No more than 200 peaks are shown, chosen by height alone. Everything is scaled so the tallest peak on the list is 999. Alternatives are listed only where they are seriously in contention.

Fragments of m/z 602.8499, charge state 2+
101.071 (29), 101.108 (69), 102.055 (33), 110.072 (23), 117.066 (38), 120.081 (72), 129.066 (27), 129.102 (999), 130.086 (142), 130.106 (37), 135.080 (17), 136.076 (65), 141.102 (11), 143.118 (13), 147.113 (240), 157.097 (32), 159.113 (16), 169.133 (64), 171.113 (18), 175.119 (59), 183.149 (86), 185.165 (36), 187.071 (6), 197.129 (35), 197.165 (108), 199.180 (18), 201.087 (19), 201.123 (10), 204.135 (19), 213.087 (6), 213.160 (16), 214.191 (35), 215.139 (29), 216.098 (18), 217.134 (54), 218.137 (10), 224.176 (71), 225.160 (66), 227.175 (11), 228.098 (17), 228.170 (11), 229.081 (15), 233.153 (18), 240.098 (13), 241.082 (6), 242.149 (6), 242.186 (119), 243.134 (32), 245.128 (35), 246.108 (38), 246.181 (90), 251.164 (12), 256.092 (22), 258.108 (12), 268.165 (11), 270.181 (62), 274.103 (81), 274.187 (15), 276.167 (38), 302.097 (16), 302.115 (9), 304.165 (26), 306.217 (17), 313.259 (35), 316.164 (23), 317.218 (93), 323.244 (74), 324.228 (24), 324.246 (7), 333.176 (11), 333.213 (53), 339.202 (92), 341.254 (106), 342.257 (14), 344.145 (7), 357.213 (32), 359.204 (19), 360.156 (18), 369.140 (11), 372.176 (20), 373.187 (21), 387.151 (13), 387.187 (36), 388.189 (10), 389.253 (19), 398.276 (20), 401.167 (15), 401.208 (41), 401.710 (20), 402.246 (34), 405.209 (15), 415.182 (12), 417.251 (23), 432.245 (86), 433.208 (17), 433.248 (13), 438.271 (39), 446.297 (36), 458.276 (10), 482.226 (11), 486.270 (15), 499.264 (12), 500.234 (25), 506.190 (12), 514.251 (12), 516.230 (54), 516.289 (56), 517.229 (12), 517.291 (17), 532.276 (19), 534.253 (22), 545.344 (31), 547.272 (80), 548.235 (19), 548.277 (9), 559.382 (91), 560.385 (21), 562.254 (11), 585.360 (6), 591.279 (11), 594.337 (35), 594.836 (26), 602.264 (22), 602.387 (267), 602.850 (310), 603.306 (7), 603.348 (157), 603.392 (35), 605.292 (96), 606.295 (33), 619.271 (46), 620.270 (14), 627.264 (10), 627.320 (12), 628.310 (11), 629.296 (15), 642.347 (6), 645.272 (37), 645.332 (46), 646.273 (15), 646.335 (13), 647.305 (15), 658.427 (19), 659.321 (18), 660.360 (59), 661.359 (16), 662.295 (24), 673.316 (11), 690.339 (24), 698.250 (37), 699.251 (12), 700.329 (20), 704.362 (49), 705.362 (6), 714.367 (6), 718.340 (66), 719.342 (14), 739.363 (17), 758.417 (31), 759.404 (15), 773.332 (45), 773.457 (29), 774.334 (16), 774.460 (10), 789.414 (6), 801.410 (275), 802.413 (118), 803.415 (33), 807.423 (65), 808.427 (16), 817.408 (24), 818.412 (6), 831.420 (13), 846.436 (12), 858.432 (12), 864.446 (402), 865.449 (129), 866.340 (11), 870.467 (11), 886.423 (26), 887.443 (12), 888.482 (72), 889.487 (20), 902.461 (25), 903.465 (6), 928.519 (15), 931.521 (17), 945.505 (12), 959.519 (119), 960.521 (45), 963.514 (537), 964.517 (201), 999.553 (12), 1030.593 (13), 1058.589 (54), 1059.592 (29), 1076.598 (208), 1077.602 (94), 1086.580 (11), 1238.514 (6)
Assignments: 147.113 [y1]; 246.181 [y2]; 317.218 [y3]; 432.245 [y4]; 547.272 [y5]; 660.360 [y6]; 807.423 [y7]; 864.446 [y8]; 963.514 [y9]; 1076.598 [y10]; 242.186 [b2]; 341.254 [b3]; 398.276 [b4]; 545.344 [b5]; 658.427 [b6]; 773.457 [b7]; 888.482 [b8]; 959.519 [b9]; 1058.589 [b10]; 129.102 [y1-H2O]; 130.086 [y1-NH3]; 228.170 [y2-H2O]; 642.347 [y6-H2O]; 789.414 [y7-H2O]; 846.436 [y8-H2O]; 945.505 [y9-H2O]; 224.176 [b2-H2O]; 225.160 [b2-NH3]; 323.244 [b3-H2O]; 324.228 [b3-NH3]; 870.467 [b8-H2O]; 101.108 [a1]; 214.191 [a2]; 313.259 [a3]; 931.521 [a9]; 1030.593 [a10]; 594.337 [parent-NH3++]; 602.850 [parent++]; 143.118 [AV-CO internal]; 157.097 [VG internal]; 171.113 [AV internal]; 185.165 [LV-CO internal]; 187.071 [DA internal]; 213.160 [LV internal]; 270.181 [LVG internal]; 302.097 [DDA internal]; 304.165 [VGF internal]; 344.145 [IDD internal]; 401.167 [DDAV internal]; 415.182 [IDDA internal]; 417.251 [LVGF internal]; 433.208 [GFID internal]; 120.081 [imm(F)]; 130.106 [y1-H2O isotope]; 324.246 [b3-H2O isotope]; 342.257 [b3 isotope]; 433.248 [y4 isotope]; 548.277 [y5 isotope]; 594.836 [parent-NH3++ isotope]; 603.348 [parent++ isotope]; 661.359 [y6 isotope]; 774.460 [b7 isotope]; 808.427 [y7 isotope]; 865.449 [y8 isotope]; 889.487 [b8 isotope]; 960.521 [b9 isotope]; 964.517 [y9 isotope]; 1059.592 [b10 isotope]; 1077.602 [y10 isotope]
Possible identities:
1. KLVGFIDDAVK (99%)
Molecular formula: C56H93N13O16
Mass error: -0.9 ppm
Explained intensity: 59%
Bond coverage: 10 of 10
Protein match: Apolipoprotein B-100 (APOB, P04114)
Protein's organism: Homo sapiens
Measured neutral mass: 1203.685 Da
Order not fixed by the main ion series: none

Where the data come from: The biological material was derived from Homo sapiens. Sample details: extract: depleted plasma, basic reversed-phase peptide fraction; fraction: 1. Precursors were fragmented using HCD.